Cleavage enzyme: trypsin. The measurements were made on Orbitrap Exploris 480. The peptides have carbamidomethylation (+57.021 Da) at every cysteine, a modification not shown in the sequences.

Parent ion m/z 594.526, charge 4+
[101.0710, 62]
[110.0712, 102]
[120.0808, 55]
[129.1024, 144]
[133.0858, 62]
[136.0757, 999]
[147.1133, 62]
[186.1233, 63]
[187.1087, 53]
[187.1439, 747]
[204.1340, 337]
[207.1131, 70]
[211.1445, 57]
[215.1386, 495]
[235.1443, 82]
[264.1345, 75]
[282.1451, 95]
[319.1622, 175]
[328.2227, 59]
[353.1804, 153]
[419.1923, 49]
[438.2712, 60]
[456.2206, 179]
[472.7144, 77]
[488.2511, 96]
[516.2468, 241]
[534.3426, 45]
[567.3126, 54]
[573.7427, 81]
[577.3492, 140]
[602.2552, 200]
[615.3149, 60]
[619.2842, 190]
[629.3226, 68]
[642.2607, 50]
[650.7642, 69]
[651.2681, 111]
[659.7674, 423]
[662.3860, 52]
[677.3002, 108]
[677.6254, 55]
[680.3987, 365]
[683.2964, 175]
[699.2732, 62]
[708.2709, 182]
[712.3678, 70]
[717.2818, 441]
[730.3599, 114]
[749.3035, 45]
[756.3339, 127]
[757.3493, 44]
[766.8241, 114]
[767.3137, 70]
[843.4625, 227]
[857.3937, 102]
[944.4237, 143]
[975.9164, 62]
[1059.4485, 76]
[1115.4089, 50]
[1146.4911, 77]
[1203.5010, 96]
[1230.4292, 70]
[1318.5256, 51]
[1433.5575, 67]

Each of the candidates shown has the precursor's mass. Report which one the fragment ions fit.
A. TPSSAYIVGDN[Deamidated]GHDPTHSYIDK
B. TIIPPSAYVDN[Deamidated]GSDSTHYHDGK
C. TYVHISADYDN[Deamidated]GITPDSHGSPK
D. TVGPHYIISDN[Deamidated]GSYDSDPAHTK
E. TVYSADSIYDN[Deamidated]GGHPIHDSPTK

B, that is, TIIPPSAYVDN[Deamidated]GSDSTHYHDGK. Counting the matched b and y ions gives 1 for A, 25 for B, 1 for C, 1 for D and 2 for E.

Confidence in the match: near certain
Annotated peaks:
m/z 110.0712: imm(H)
m/z 129.1024: y1-H2O
m/z 136.0757: imm(Y)
m/z 147.1133: y1
m/z 186.1233: y2-H2O
m/z 187.1087: y2-NH3
m/z 187.1439: a2
m/z 204.1340: y2
m/z 211.1445: internal-IP
m/z 215.1386: b2
m/z 264.1345: internal-PPS-H2O
m/z 282.1451: internal-PPS
m/z 319.1622: y3
m/z 328.2227: b3
m/z 353.1804: internal-PPSA
m/z 419.1923: internal-PSAY
m/z 456.2206: y4
m/z 472.7144: y8²⁺
m/z 516.2468: internal-PPSAY
m/z 573.7427: y10²⁺
m/z 602.2552: y11²⁺
m/z 615.3149: internal-PPSAYV
m/z 619.2842: y5
m/z 650.7642: y12-H2O²⁺
m/z 651.2681: y12-H2O²⁺ 13C
m/z 659.7674: y12²⁺
m/z 662.3860: b7-H2O
m/z 680.3987: b7
m/z 683.2964: y19³⁺
m/z 708.2709: y13-H2O²⁺
m/z 717.2818: y13²⁺
m/z 756.3339: y6
m/z 766.8241: y14²⁺
m/z 843.4625: b8
m/z 857.3937: y7
m/z 944.4237: y8
m/z 975.9164: y18²⁺
m/z 1059.4485: y9
m/z 1146.4911: y10
m/z 1203.5010: y11
m/z 1318.5256: y12
m/z 1433.5575: y13